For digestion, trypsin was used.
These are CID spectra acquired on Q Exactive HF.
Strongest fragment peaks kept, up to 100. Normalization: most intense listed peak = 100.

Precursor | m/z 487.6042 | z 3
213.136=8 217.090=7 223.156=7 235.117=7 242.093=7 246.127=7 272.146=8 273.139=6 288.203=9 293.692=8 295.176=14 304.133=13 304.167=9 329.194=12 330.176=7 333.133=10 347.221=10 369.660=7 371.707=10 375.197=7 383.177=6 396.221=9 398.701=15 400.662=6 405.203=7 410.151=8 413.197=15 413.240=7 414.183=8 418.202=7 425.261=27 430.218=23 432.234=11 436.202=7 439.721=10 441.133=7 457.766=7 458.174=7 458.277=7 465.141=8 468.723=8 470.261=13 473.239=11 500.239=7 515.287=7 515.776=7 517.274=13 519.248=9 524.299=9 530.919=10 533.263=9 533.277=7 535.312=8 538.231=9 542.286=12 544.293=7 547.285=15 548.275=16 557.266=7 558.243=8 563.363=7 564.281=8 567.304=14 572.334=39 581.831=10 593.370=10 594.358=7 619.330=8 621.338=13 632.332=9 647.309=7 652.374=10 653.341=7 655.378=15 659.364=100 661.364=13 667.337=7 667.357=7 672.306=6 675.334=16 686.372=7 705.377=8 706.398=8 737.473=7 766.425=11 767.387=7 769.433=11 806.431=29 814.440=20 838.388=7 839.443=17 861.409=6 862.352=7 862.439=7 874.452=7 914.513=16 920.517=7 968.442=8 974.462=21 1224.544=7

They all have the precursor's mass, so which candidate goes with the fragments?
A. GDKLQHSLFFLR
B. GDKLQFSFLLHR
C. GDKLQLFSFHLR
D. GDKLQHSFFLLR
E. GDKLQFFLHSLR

Option C: GDKLQLFSFHLR. Matched b and y ions by option: 3 for A, 4 for B, 9 for C, 3 for D and 3 for E.

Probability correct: 99%
Assignments: 659.364 [y5] | 572.334 [y4] | 806.431 [y6] | 425.261 [y3] | 655.378 [b6] | 542.286 [b5] | 288.203 [y2] | 524.299 [y8++] | 396.221 [b4-H2O] | 213.136 [y3++] | 515.776 [y8-NH3++] | 515.287 [y8-H2O++]